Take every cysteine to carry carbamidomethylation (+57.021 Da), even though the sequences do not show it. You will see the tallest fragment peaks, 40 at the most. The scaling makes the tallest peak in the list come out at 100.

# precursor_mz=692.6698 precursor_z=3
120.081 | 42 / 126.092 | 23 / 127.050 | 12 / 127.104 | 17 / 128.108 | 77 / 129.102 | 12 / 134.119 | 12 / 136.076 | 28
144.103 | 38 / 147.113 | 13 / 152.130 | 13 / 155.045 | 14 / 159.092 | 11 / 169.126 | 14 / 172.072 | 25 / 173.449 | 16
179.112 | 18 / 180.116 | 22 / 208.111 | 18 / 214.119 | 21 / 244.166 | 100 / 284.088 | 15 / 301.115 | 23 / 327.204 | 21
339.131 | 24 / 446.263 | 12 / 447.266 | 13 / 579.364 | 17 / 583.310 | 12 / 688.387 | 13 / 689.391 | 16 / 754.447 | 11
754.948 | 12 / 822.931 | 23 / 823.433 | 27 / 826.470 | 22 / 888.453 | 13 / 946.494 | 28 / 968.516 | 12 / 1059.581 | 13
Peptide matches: {"GNEMTDVLNEFPELKDPK": "fairly confident, 90%"}
PTMs: none | Chemical formula: C90H142N22O32S | Theoretical neutral mass: 2074.9881 Da | Share of listed intensity explained: 41% | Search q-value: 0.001 | Precursor neutral mass: 2074.988 Da
Fragment matches:
147.113,y1
244.166,y2
826.470,y7
822.931,y14 2+
888.453,y15 2+
172.072,b2
301.115,b3
129.102,y1-H2O
155.045,b2-NH3
284.088,b3-NH3
327.204,int VLN
583.310,int PELKD
120.081,imm F
823.433,y14 2+ iso1

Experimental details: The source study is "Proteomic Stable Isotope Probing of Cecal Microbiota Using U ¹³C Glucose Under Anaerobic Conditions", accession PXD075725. Proteins extracted from anaerobic cultures, FASP trypsin digestion (30 kDa filters), desalted; 1 µg peptides on XSelect CSH C18 nanoLC, 90 min gradient, Orbitrap Fusion DDA, HCD MS2 at 30,000 resolution, 5 m/z isolation window. Sample details: organism: mouse cecal microbiota; treatment: 100% U-13C glucose labelling; medium: deoxygenated M9 medium with 0.3 g/L sodium thioglycolate; setting: anaerobic incubation. enzyme=trypsin. The measurements used Orbitrap Fusion Lumos as the mass spectrometer and HCD for fragmentation.